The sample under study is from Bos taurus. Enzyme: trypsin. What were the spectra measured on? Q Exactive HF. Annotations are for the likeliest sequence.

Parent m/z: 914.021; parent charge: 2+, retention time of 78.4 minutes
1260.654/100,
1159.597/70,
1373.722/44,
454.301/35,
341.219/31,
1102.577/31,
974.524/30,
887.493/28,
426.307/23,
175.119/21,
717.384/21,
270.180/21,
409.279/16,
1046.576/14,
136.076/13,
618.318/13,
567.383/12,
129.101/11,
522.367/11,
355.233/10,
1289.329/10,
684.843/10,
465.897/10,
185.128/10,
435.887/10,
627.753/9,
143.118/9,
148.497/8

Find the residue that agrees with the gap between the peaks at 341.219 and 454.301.
Gap of 113.082 observed, consistent with residue mass 113.084 for leucine or isoleucine (L/I).

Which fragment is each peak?
y1 175.119
y7 717.384
y9 887.493
y10 974.524
y12 1102.577
y13 1159.597
y14 1260.654
y15 1373.722
b3 270.180
b4 341.219
b5 454.301
b6 567.383
a2 143.118
a5 426.307
int. AL 185.128
int. LGLA 355.233

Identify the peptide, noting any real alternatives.
#1 GLVALITGGASGLGLATAER (99%)

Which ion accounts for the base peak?
m/z 1260.654 corresponds to y14, i.e. the last 14 residues (TGGASGLGLATAER), charge 1+.

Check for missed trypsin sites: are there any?
Missed sites: 0.

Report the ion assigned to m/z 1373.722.
m/z 1373.722 is assigned as y15, that is, the last 15 residues (ITGGASGLGLATAER), charge 1+.

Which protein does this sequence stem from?
3-hydroxyacyl-CoA dehydrogenase type-2 (HSD17B10, O02691), residues 10 to 29.